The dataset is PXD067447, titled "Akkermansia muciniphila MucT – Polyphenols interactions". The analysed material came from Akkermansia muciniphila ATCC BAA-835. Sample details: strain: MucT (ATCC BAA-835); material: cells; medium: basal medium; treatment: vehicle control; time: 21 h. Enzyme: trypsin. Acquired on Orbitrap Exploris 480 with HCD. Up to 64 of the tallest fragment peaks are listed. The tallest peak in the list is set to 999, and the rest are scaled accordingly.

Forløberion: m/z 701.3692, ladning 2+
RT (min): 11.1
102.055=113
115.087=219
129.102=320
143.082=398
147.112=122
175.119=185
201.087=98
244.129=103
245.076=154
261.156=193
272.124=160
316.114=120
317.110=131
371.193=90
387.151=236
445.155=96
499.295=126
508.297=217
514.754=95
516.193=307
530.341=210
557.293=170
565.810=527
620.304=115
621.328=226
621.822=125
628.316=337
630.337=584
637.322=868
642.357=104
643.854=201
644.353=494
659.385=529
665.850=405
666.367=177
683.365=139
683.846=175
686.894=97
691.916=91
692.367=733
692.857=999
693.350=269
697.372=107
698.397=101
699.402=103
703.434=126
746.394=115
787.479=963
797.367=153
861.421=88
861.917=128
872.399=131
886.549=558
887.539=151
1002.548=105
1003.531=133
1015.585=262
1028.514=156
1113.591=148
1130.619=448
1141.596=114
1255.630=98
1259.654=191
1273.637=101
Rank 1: AAEDEVKERINK (0.99)
Modifications: none; Molecular formula: C58H100N18O22; Mass error: -1.5 ppm; Measured neutral mass: 1400.724 Da
Peak identities: {"y1 +K": 147.11, "y2 +N": 261.16, "y4 +RI": 530.34, "y5 +E": 659.39, "y6 +K": 787.48, "y7 +V": 886.55, "y8 +E": 1015.59, "y8^2": 508.30, "y9 +D": 1130.62, "y9^2": 565.81, "y10 +E": 1259.65, "y10^2": 630.34, "y11^2 +A": 665.85, "b2 +AA": 143.08, "b3 +E": 272.12, "b4 +D": 387.15, "b5 +E": 516.19, "b8 +VKE": 872.40, "b9 +R": 1028.51, "b9^2": 514.75, "b10 +I": 1141.60, "b11 +N": 1255.63, "b11^2": 628.32, "y1-18": 129.10, "y5-17": 642.36, "y8-18^2": 499.30, "y9-17": 1113.59, "y9-17^2": 557.29, "y10-18^2": 621.33, "y10-17^2": 621.82, "a2": 115.09, "a3": 244.13, "precursor-18^2": 692.37, "precursor-17^2": 692.86, "internal AE": 201.09, "internal ED": 245.08, "internal AED": 316.11, "internal AEDE": 445.16, "E immonium": 102.06}